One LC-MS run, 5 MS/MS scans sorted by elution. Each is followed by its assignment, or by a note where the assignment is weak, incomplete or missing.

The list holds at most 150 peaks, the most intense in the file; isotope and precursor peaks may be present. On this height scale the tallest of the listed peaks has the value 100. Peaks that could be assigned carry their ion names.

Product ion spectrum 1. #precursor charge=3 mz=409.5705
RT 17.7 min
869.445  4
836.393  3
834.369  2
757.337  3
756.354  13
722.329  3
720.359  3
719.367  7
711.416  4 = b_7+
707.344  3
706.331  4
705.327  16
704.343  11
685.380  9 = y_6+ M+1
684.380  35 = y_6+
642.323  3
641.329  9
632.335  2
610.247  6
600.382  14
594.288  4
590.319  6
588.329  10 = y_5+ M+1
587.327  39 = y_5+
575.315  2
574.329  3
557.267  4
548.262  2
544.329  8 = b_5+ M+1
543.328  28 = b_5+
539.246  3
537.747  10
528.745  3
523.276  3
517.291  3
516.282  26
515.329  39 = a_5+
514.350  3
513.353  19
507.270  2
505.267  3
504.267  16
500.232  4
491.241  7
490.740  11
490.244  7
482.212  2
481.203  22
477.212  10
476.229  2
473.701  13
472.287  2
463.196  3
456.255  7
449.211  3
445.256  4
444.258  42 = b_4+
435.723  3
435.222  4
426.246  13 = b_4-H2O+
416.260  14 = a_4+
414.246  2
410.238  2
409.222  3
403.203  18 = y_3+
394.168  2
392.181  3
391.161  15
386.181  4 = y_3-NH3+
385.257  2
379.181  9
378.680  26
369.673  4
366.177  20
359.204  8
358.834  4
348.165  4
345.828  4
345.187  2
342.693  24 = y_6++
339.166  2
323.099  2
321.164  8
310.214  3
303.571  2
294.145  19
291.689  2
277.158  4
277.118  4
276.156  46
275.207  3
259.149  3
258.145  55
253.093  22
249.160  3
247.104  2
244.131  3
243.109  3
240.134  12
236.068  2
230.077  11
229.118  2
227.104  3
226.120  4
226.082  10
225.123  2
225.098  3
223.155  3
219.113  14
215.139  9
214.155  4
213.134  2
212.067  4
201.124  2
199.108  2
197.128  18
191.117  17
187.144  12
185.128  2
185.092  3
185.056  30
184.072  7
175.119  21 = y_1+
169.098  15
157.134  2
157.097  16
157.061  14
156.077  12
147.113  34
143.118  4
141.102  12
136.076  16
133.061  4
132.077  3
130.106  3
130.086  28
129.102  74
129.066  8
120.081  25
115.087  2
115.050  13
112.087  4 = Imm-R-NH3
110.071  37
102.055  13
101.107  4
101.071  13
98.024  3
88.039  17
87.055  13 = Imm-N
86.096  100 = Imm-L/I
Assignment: RISSVPAINNR (0.99)

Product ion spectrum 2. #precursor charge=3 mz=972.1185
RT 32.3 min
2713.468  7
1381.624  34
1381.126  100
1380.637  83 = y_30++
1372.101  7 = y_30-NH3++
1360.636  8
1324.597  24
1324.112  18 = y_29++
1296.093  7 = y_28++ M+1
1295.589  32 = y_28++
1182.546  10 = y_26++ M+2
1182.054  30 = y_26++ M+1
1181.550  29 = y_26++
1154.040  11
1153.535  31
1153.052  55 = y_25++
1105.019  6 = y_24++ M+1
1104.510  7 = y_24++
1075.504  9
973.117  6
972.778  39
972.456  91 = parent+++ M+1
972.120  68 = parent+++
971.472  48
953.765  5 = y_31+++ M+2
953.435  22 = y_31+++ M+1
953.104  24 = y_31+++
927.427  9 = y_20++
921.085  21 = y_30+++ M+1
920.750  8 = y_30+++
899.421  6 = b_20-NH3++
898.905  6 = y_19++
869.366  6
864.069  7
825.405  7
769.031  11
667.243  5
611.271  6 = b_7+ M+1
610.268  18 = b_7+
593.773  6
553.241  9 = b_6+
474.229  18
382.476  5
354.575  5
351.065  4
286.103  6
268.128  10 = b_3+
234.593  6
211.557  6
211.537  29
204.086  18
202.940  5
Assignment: GPP(+15.99)GPMGPP(+15.99)GLAGPP(+15.99)GESGREGAP(+15.99)GAEGSPGR (0.20); else GPP(+15.99)GPMGPP(+15.99)GLAGPP(+15.99)GESGREGAPGAEGSP(+15.99)GR (0.20); else another sequence or form (0.60)

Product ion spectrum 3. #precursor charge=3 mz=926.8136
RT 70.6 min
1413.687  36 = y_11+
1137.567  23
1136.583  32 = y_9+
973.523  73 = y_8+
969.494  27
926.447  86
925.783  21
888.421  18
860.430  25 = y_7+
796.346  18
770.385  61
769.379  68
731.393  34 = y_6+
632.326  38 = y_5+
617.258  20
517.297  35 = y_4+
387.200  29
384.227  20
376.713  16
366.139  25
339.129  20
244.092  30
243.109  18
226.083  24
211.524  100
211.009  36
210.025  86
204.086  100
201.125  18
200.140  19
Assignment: LKNIPTVNENLENYYLEVN(+0.98)QLEK (0.85); else another sequence or form (0.15)

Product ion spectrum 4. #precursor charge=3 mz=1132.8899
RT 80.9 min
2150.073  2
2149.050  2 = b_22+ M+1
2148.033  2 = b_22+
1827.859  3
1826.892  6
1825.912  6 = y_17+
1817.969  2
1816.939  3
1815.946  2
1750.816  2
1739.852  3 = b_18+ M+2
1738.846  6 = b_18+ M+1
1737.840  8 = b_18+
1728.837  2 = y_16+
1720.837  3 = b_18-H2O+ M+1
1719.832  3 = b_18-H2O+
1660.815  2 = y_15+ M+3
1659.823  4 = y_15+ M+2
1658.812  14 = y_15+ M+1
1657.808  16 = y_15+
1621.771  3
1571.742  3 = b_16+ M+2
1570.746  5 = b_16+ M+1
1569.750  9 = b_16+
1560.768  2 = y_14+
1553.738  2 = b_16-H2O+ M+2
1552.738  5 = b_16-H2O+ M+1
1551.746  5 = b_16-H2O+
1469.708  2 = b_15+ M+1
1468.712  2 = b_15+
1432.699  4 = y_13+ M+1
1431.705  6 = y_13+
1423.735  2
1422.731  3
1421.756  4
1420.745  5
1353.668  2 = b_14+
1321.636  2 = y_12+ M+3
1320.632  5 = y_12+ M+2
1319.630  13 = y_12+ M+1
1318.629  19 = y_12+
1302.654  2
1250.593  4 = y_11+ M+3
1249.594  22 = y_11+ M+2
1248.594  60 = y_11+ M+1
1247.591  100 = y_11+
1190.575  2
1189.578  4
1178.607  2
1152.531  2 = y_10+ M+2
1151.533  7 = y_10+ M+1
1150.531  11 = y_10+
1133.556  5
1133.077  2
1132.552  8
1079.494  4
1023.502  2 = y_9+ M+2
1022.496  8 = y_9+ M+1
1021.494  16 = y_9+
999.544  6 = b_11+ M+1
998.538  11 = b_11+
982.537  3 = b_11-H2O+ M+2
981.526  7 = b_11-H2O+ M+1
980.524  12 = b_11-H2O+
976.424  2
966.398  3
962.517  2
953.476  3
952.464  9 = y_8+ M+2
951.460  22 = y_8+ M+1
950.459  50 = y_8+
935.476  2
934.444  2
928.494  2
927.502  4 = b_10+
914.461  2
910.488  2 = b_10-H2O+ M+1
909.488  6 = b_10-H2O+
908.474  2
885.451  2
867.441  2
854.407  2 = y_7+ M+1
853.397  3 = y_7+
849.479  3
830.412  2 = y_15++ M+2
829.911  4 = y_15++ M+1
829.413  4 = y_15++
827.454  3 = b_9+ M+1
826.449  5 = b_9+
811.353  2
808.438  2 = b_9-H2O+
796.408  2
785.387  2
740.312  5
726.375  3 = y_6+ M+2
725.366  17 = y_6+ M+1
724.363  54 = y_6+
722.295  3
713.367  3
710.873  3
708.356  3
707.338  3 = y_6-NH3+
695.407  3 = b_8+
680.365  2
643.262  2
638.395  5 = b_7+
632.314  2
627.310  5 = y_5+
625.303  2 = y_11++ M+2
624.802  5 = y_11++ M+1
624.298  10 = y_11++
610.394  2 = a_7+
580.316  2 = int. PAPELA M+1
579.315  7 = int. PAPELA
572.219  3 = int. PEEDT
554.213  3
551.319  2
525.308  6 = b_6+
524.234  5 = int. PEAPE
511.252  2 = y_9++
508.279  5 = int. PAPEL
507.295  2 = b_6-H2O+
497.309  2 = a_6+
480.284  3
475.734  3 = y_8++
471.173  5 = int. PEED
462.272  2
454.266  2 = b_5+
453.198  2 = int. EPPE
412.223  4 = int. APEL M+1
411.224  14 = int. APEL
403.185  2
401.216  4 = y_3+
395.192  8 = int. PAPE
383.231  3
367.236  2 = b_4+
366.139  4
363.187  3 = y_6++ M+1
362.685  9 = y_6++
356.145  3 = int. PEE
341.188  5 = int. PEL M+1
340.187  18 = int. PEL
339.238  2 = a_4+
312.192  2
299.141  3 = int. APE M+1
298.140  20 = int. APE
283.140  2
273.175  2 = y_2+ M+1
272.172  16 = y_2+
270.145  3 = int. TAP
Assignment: LGPVSALGMTAPEEDTPAPELAPEAPEPPEEPR picked at isotope +2 (0.99)

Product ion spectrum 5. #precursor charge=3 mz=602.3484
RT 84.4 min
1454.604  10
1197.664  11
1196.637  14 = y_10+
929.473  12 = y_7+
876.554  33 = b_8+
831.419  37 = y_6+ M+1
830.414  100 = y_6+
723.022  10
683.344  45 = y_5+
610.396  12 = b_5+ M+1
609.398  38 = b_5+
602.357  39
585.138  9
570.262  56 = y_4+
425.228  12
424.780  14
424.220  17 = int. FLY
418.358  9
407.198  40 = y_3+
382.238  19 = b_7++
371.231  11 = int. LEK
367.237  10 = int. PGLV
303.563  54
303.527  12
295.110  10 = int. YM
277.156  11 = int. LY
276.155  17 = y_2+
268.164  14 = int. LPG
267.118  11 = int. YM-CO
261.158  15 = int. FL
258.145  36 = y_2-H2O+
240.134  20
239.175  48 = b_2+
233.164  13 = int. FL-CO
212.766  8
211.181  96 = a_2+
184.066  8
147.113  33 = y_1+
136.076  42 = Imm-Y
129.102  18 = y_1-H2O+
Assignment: (+26.02)-VLEKLPGLVFLYMEK (0.85); else another sequence or form (0.15)

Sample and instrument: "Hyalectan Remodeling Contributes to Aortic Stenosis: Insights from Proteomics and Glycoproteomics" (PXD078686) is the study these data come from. The sample derives from Homo sapiens. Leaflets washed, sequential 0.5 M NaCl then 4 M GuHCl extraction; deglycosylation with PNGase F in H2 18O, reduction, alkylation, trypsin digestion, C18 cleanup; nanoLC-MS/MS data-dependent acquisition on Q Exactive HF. The sample: material: aortic valve leaflet; extract: 4 M guanidine hydrochloride extract (core matrisome), deglycosylated. The sample was digested using trypsin. Instrument and fragmentation method: Q Exactive HF, HCD.